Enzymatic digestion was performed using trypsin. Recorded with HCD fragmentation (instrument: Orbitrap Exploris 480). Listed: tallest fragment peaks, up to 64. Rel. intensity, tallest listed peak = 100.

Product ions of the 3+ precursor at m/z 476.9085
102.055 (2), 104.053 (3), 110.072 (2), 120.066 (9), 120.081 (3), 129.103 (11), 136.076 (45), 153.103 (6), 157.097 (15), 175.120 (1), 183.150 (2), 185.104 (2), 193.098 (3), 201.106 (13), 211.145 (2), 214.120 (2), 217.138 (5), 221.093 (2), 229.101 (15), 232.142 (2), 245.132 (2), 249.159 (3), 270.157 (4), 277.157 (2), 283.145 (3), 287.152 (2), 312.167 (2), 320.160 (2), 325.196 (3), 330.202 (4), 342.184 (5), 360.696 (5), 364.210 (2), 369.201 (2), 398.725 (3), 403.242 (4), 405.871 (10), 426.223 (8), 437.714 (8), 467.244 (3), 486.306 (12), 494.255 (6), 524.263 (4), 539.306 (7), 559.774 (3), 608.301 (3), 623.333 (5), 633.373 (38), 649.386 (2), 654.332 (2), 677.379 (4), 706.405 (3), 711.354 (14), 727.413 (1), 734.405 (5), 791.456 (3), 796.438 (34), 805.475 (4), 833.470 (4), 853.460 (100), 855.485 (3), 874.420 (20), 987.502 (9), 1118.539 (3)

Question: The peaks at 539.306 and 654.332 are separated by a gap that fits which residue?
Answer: The spacing of 115.026 matches aspartate (D), whose residue mass is 115.027.

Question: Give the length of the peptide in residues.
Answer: Residue count: 14.

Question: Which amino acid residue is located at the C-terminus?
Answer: Arginine (R)

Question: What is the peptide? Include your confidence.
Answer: GGVPMIYGDLGHGR
Probability correct: 99%

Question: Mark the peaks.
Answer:
y1: 175.12
y2: 232.14
y3: 369.20
y3++: 185.10
y4: 426.22
y5: 539.31
y5++: 270.16
y6: 654.33
y7: 711.35
y8: 874.42
y8++: 437.71
y9: 987.50
y9++: 494.26
y10: 1118.54
y10++: 559.77
y11++: 608.30
y11+++: 405.87
b3: 214.12
int. PMI: 342.18
immonium M: 104.05
immonium H: 110.07
immonium Y: 136.08